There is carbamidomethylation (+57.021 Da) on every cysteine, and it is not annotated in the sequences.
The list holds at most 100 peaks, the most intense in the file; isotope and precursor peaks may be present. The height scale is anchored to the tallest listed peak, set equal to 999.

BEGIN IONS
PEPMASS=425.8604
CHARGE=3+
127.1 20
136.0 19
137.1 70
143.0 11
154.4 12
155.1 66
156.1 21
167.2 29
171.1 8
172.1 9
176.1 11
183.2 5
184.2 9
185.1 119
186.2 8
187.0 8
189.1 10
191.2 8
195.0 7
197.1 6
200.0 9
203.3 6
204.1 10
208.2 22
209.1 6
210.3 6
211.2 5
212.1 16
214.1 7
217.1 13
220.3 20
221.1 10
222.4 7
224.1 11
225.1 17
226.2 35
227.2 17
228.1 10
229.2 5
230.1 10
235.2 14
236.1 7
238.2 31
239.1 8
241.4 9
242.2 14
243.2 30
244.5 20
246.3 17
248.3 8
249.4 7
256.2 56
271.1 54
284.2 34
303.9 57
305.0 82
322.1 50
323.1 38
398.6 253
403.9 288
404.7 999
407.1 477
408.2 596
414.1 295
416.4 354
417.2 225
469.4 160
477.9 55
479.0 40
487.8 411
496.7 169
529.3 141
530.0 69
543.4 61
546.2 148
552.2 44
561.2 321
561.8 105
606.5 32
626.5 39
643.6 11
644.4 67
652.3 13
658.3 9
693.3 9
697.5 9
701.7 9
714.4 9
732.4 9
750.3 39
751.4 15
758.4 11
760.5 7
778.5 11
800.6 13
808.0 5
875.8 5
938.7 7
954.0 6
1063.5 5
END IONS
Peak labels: 185.1 y1, 322.1 y2, 469.4 y3, 606.5 y4, 303.9 y4^2+, 750.3 y6, 487.8 y8^2+, 561.2 y9^2+, 407.1 y10^3+, 155.1 b2, 404.7 b8^2+, 477.9 b9^2+, 546.2 b10^2+, 167.2 y1-18, 137.1 b2-18, 284.2 b3-18, 127.1 a2, 751.4 y6 isotope
Sequences that fit:
1) GPM[Oxidation]SHGSHFHR[Label:13C(6)15N(4)] | 99%
Mods: oxidation on M3 and a heavy SILAC label on R11; Monoisotopic mass: 1274.5602 Da; Mass error: -0.7 ppm; Bond coverage: 8 of 10; Residues whose order the peaks leave open: S4-H5, G6-S7

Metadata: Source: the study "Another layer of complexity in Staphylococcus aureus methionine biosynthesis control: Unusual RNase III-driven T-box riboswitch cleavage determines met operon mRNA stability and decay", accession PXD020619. Taxonomy: Staphylococcus aureus subsp. aureus str. Newman. Conditions of this sample: strain: Newman; material: cells; medium: chemically defined medium without methionine; treatment: methionine addition after methionine deprivation; dose: 10 mM methionine. enzyme=trypsin. Low-resolution MS/MS; allow 0.5 m/z on fragment masses.